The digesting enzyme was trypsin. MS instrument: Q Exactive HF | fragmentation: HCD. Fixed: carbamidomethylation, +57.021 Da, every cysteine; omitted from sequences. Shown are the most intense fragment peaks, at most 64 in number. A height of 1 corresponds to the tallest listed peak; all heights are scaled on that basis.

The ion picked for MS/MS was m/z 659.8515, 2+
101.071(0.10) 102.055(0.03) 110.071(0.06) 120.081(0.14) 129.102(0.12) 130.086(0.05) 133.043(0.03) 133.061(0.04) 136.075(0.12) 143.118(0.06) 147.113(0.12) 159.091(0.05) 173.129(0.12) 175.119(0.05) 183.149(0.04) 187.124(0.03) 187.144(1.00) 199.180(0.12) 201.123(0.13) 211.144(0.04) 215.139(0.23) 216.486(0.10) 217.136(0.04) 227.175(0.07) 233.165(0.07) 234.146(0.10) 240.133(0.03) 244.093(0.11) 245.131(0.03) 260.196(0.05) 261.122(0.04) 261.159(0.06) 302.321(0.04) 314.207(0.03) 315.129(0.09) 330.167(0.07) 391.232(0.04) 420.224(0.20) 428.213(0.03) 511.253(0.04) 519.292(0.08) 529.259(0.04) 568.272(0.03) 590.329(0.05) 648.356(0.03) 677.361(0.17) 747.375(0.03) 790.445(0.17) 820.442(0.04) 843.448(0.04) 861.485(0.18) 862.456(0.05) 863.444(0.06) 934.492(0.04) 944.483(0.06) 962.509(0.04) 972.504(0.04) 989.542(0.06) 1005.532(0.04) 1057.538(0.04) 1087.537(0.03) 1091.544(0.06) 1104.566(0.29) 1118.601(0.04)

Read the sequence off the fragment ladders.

Since the precursor at m/z 659.8515 has charge 2+, its neutral mass is 1317.688 Da.

Here is the y series, read from the C-terminus and starting from water plus a proton (19.018):
y1 147.113: +128.095 = K
y2 234.146: +87.033 = S
y3 420.224: +186.078 = W
y4 519.292: +99.068 = V
y5 590.329: +71.037 = A
y6 677.361: +87.032 = S
y7 790.445: +113.084 = L/I
y8 861.485: +71.040 = A
y9 989.542: +128.057 = Q
y10 1104.566: +115.024 = D
From the last y ion up to MH+: 214.13 = possibly L/I + T

b series from the N-terminal end, starting value H+ (1.007):
b2 215.139: +214.132 = possibly L/I + T
b3 330.167: +115.028 = D
b5 529.259: +199.092 = possibly A + Q

From these steps alone: <214.132>DQALSAVWSK. L = Leu or Ile.

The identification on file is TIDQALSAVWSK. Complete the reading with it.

214.132 Da is TI, whose residues add up to 214.132.
Peptide mass: 1317.693 Da (calculated).

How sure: confident
Ion assignments:
187.14 → a2
1104.57 → y10
215.14 → b2
420.22 → y3
861.49 → y8
790.45 → y7
677.36 → y6
201.12 → LS internal
129.10 → y1-18
173.13 → LS-28 internal
147.11 → y1
244.09 → DQ internal
234.15 → y2
101.07 → imm. Q
315.13 → DQA internal
519.29 → y4
330.17 → b3
989.54 → y9
130.09 → y1-17
159.09 → imm. W
590.33 → y5
529.26 → b5
511.25 → b5-18
428.21 → IDQA internal
1087.54 → y10-17